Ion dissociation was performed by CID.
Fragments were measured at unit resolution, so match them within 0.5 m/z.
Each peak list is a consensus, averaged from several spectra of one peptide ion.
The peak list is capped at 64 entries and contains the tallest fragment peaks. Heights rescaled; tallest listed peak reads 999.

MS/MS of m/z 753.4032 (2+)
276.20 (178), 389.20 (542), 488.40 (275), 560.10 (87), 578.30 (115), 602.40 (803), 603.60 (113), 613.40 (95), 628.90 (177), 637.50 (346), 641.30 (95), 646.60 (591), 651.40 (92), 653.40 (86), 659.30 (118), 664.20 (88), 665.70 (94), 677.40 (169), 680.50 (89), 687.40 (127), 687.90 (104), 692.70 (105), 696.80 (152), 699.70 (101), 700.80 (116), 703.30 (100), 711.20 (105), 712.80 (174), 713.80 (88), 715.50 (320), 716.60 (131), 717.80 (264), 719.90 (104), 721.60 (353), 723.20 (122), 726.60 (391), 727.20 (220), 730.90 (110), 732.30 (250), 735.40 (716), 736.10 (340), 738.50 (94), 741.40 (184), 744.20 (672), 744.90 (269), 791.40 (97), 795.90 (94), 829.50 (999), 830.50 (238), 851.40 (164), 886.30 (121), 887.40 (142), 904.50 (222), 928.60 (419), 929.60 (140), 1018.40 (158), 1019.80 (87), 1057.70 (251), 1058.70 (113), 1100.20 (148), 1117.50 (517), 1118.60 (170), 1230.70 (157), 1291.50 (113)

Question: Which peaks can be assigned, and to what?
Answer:
276.20 → y2
389.20 → y3
488.40 → y4
578.30 → b5
602.40 → y5
603.60 → y5 M+1
637.50 → y11-H2O^2+
646.60 → y11^2+
659.30 → b6-H2O
677.40 → b6
715.50 → y6
716.60 → y6 M+1
744.20 → parent-H2O^2+
791.40 → b7
829.50 → y7
830.50 → y7 M+1
887.40 → b8-NH3
904.50 → b8
928.60 → y8
929.60 → y8 M+1
1018.40 → b9
1057.70 → y9
1058.70 → y9 M+1
1117.50 → b10
1118.60 → b10 M+1
1230.70 → b11

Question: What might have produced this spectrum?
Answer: ITSM(ox)EVNLNVLTR
Match confidence: very high
Competing matches: none

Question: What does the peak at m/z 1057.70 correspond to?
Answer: Identity of m/z 1057.70: y9 - the last 9 residues (EVNLNVLTR), charge 1+.

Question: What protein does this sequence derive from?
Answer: Phosphatidylinositol 4-kinase stt4 (stt4, Q9USR3), residues 1175 to 1187.